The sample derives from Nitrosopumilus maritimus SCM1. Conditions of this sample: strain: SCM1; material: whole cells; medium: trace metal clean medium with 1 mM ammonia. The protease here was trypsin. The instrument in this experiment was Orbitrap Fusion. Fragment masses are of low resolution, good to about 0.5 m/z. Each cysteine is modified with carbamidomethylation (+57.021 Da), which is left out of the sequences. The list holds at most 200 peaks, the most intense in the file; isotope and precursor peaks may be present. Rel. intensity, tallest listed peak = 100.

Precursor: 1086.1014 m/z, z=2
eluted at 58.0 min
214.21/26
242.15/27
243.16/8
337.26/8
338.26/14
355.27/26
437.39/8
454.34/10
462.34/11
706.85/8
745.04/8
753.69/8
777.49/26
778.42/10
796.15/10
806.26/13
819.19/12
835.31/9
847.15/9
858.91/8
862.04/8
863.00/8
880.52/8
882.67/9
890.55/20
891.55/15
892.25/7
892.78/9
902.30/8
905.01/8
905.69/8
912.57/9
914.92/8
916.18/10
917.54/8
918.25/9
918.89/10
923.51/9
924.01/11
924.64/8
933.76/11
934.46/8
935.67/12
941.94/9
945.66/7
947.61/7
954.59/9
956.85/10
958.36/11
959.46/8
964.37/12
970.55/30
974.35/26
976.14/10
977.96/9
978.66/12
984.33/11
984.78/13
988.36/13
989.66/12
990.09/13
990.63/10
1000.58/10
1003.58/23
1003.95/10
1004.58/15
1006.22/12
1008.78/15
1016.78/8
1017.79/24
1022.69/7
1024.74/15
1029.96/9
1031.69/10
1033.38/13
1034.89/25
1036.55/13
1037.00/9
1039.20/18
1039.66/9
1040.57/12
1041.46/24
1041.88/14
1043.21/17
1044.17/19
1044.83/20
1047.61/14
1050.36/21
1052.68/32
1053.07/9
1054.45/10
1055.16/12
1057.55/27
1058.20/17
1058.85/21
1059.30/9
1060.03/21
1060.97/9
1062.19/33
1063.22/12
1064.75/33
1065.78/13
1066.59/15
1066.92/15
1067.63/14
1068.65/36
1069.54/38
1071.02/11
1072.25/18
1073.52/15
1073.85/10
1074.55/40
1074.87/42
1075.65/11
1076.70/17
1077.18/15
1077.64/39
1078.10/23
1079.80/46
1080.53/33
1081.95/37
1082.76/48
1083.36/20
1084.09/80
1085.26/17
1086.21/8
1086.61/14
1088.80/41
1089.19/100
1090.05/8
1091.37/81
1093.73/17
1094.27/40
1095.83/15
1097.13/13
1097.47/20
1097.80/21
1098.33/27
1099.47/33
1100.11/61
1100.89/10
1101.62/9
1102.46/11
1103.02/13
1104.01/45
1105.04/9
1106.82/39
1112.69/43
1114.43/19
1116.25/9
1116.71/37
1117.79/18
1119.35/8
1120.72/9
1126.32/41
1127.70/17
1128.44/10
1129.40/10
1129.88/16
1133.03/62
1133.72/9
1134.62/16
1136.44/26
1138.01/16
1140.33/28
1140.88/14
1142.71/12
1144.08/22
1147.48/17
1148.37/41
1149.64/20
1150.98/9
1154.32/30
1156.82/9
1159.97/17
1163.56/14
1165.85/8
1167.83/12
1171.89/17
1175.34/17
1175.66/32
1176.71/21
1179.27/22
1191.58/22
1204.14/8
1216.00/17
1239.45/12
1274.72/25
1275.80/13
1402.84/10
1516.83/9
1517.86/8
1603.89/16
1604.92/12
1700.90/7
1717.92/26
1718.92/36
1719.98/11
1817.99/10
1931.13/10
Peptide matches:
- QILVNSNQVTALLSDLSDIK | 90%
Modifications: none
Elemental formula: C94H163N25O33
Precursor mass error: +1.7 ppm
Share of listed intensity explained: 13%
Cleavages seen: 13 of 19
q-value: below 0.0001
From protein: Histidine kinase (Nmar_0920, A9A2A5)
Location: 325-344
Protein's organism: Nitrosopumilus maritimus
Order not shown by the fragments: Q1-I2, S14-L16, S17-K20
Annotated peaks:
| m/z | ion |
|---|---|
| 214.21 | a2 |
| 242.15 | b2 |
| 337.26 | b3-H2O |
| 338.26 | b3-NH3 |
| 355.27 | b3 |
| 437.39 | b4-NH3 |
| 454.34 | b4 |
| 462.34 | y4 |
| 777.49 | y7 |
| 778.42 | y7 isotope |
| 880.52 | b8-NH3 |
| 890.55 | y8 |
| 978.66 | b9-H2O |
| 1003.58 | y9 |
| 1074.87 | y10 |
| 1077.18 | precursor-H2O++ |
| 1097.47 | b10 |
| 1175.66 | y11 |
| 1176.71 | y11 isotope |
| 1274.72 | y12 |
| 1275.80 | y12 isotope |
| 1402.84 | y13 |
| 1516.83 | y14 |
| 1517.86 | y14 isotope |
| 1603.89 | y15 |
| 1604.92 | y15 isotope |
| 1700.90 | y16-NH3 |
| 1717.92 | y16 |